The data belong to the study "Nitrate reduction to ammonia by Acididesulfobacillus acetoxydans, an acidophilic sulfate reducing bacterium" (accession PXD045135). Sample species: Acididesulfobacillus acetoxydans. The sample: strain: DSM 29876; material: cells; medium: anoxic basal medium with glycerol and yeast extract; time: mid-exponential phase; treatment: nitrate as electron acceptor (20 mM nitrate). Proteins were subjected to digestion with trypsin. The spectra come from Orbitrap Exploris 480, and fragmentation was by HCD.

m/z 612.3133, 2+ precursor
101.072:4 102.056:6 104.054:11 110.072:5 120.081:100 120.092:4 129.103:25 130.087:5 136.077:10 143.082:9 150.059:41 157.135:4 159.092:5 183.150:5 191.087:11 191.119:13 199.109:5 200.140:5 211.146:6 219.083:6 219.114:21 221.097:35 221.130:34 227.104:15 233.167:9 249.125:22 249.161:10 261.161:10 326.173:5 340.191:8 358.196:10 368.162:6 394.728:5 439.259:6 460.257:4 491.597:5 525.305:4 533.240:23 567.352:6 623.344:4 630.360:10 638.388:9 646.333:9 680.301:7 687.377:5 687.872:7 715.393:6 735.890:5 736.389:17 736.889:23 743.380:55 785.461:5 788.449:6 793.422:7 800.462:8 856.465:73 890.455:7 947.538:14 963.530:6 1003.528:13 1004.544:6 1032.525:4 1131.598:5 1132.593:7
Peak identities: 104.054 -> Imm-M; 120.081 -> Imm-F; 150.059 -> y1; 183.150 -> internal PI-CO; 191.087 -> a2; 191.119 -> internal FA-CO; 200.140 -> internal AK; 211.146 -> internal PI; 219.083 -> b2; 219.114 -> internal FA; 221.097 -> y2; 233.167 -> internal IF-CO; 261.161 -> internal IF; 326.173 -> internal DPI; 368.162 -> y3; 439.259 -> internal DPII; 533.240 -> b5; 743.380 -> b7; 856.465 -> b8; 1003.528 -> b9
Interpretation: SMAKDPIIFAM
Chance of being right: 0.99
Modified residues: none
Elemental formula: C55H90N12O15S2
Theoretical neutral mass: 1222.6090 Da
Precursor error: +2.5 ppm
Backbone bonds with an ion: 6 of 10
Protein: Malate dehydrogenase (Oxaloacetate-decarboxylating) (DEACI_2825, A0A8S0XCG2)
Position in protein: 274-284
Order taken from the database: S1-M2, A3-D5, P6-I7